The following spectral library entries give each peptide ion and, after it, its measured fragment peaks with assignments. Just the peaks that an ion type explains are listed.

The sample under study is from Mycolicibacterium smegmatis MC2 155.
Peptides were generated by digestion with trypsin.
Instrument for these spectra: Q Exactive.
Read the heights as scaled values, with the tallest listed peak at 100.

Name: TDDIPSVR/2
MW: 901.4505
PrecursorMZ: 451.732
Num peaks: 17
70.066 37 P immonium
72.081 29 V immonium
74.061 35 a1
86.097 100 L/I immonium
88.040 8 D immonium
158.092 7 y1-NH3
175.118 30 y1
189.086 18 a2
199.071 6 b2-H2O
217.083 20 b2
314.097 6 b3-H2O
326.170 10 internal-DIP
332.108 37 b3
441.248 7 y4-NH3
458.272 60 y4
571.355 11 y5
686.382 13 y6
ID confidence: 90%

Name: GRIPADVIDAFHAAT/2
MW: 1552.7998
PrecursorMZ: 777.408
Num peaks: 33
110.072 100 H immonium
120.081 26 F immonium
169.097 3 internal-PA
173.092 4 y2-H2O
181.108 5 internal-HA-CO
197.103 9 b2-NH3
201.123 3 internal-ID-CO
209.103 19 internal-HA
214.130 9 b2
229.118 5 internal-ID
280.140 4 internal-HAA
284.123 7 internal-PAD
285.133 5 internal-FH
327.212 5 b3
355.199 6 b7(2+)
383.193 4 internal-PADV
397.210 3 internal-IPAD
399.199 9 y4
411.746 3 b8(2+)
469.256 11 b9(2+)
504.776 8 b10(2+)
610.329 42 b6
646.841 26 b12(2+)
682.358 16 b13(2+)
709.398 23 b7
717.873 8 b14(2+)
718.377 8 b14(2+) M+1
794.483 4 a8
822.484 5 b8
937.509 56 b9
1008.545 35 b10
1127.619 47 a11
1155.612 73 b11
ID confidence: 99%

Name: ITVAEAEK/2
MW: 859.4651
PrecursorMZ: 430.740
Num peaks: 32
72.081 15 V immonium
74.061 4 T immonium
84.045 1 E-H2O immonium
84.081 4 K-NH3 immonium
86.097 100 L/I immonium
102.055 2 E immonium
129.102 7 y1-H2O
130.086 3 y1-NH3
143.118 3 internal-VA-CO
147.113 7 y1
171.112 5 internal-VA
173.092 3 internal-AE-CO
173.128 9 internal-TV-CO
183.113 2 internal-TV-H2O
187.144 18 a2
197.128 5 b2-H2O
201.087 7 internal-AE
201.123 4 internal-TV
215.139 8 b2
258.145 4 y2-H2O
272.124 4 internal-AEA
272.160 2 internal-TVA
276.155 6 y2
296.197 2 b3-H2O
300.154 4 internal-VAE
347.192 8 y3
371.192 1 internal-VAEA
458.225 2 y4-H2O
476.235 3 y4
547.272 10 y5
646.339 10 y6
747.386 5 y7
ID confidence: 99%